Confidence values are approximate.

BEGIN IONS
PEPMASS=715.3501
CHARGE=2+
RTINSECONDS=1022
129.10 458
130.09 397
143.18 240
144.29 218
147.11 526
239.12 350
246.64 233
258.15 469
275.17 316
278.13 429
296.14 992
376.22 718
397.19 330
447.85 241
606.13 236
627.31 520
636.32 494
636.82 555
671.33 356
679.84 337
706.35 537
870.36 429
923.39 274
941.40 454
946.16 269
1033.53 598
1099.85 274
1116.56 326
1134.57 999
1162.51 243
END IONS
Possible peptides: {"ASHTENTEALTQK": "99%"}
Modifications: none; Monoisotopic mass: 1428.6845 Da; Mass error: +0.8 ppm; Bonds covered: 9 of 12; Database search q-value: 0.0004; Protein match: Golgin subfamily A member 2 (LOC113501252, A0A7E5WBU3); Position in protein: 241-253; Organism: Trichoplusia ni; Measured neutral mass: 1428.686 Da; Residues the ladder does not order: E5-E8
Interpreted peaks:
* 129.10 = y1-H2O
* 130.09 = y1-NH3
* 147.11 = y1
* 239.12 = internal HT
* 258.15 = y2-NH3
* 275.17 = y2
* 278.13 = b3-H2O
* 296.14 = b3
* 376.22 = y3
* 397.19 = b4
* 627.31 = y11-H2O^2
* 636.32 = y11^2
* 636.82 = y11^2 iso1
* 679.84 = y12^2
* 706.35 = prec-H2O^2
* 870.36 = b8
* 923.39 = b9-H2O
* 941.40 = b9
* 1033.53 = y9
* 1116.56 = y10-H2O
* 1134.57 = y10

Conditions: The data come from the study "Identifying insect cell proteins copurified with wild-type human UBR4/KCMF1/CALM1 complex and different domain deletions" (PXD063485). Species of origin: Trichoplusia ni. The digesting enzyme was trypsin. Instrument used: Orbitrap Exploris 480. Fragmentation used: HCD.